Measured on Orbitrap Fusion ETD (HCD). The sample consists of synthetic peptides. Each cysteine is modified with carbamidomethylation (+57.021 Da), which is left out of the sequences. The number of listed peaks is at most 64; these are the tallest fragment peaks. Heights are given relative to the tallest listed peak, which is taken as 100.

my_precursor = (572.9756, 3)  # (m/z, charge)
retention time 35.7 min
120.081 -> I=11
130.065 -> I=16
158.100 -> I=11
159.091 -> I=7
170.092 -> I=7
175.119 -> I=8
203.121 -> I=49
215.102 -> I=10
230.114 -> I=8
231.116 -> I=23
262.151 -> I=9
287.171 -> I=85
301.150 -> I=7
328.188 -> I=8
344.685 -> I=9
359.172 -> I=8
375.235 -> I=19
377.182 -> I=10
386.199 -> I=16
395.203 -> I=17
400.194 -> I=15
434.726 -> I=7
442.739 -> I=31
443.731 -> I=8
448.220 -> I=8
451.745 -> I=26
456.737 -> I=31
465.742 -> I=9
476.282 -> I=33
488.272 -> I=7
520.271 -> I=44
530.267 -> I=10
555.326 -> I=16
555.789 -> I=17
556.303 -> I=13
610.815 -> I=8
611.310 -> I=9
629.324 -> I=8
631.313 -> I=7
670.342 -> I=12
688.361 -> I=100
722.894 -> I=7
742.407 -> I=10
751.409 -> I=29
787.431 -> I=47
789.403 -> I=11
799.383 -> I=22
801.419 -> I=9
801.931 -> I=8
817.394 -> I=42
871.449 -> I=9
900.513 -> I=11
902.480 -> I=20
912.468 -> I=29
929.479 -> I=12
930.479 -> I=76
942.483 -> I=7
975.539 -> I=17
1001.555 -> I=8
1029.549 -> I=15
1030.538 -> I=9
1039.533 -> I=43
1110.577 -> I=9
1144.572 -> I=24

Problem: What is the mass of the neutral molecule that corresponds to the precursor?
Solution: By the relation M = (m/z − 1.00728) × 3, M is 1715.905 Da.

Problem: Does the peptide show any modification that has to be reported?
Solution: Modifications to report: none.

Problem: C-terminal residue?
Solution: R = arginine.

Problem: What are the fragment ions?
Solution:
- 175.119: y1
- 262.151: y2
- 375.235: y3
- 476.282: y4
- 287.171: y5++
- 688.361: y6
- 344.685: y6++
- 787.431: y7
- 900.513: y8
- 722.894: y12++
- 751.409: y13++
- 801.931: y14++
- 530.267: b6
- 631.313: b7
- 817.394: b8
- 930.479: b9
- 465.742: b9++
- 1029.549: b10
- 1144.572: b11
- 555.326: y5-H2O
- 556.303: y5-NH3
- 742.407: y13-H2O++
- 799.383: b8-H2O
- 400.194: b8-H2O++
- 912.468: b9-H2O
- 456.737: b9-H2O++
- 789.403: a8
- 902.480: a9
- 1001.555: a10
- 215.102: int VD
- 328.188: int LVD
- 159.091: Imm-W
- 1030.538: b10 isotope

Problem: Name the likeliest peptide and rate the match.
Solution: GGTGTRTWLVDPTLSR
Conf.: confident, 99%
Likely interfering peptide: MVFTQAPAEIM(+15.99)GHLR/3 at m/z 572.96, with b2 231.116, y5 629.324, y7 871.449, y8 942.483, y9 1039.533, y10 1110.577